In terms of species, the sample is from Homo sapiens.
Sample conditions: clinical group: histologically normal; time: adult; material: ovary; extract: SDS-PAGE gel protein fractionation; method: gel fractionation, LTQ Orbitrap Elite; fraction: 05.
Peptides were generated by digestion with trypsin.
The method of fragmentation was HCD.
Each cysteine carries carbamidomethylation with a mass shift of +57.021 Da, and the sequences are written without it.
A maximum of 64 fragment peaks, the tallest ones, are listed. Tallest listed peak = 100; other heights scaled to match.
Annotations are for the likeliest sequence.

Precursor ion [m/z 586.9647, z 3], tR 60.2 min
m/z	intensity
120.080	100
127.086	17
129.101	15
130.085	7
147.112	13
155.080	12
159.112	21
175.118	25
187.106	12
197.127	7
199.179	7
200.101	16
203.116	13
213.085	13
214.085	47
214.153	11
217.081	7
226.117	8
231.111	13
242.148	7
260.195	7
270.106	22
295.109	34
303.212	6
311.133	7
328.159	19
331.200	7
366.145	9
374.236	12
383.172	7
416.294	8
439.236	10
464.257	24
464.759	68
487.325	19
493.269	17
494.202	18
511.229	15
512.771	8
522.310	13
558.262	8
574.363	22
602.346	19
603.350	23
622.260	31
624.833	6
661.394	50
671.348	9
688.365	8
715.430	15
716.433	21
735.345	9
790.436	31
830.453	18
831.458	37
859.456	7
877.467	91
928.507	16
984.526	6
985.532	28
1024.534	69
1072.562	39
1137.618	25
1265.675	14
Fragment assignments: y1 +R = 175.118; y2 +K = 303.212; y3 +L = 416.294; y5 +SA = 574.363; y6 +S = 661.394; y6^2 = 331.200; y7 +E = 790.436; y8 +S = 877.467; y8^2 = 439.236; y9 +F = 1024.534; y9^2 = 512.771; y10 +I = 1137.618; y11 +Q = 1265.675; b2 +FM[+15.9949] = 295.109; b3 +A = 366.145; b4 +Q = 494.202; b5 +Q = 622.260; b6 +I = 735.345; y8-H2O = 859.456; y11-NH3^2 = 624.833; y12-H2O^2 = 688.365; b2-CH4SO = 231.111; b5-CH4SO = 558.262; b6-CH4SO = 671.348; AQ internal = 200.101; QI-CO internal = 214.153; SE internal = 217.081; QI internal = 242.148; AQQ internal = 328.159; immonium F = 120.080
Rank 1: FM[+15.9949]AQQIFSESSALKR (99%)
Modifications: oxidation on M2
Molecular formula: C77H123N21O24S
Cleavages seen: 12 of 14
Protein: Acrosomal protein KIAA1210 (KIAA1210, Q9ULL0)
Protein's organism: Homo sapiens
Measured neutral mass: 1757.872 Da
Residues whose order the peaks leave open: F1-M2, S11-A12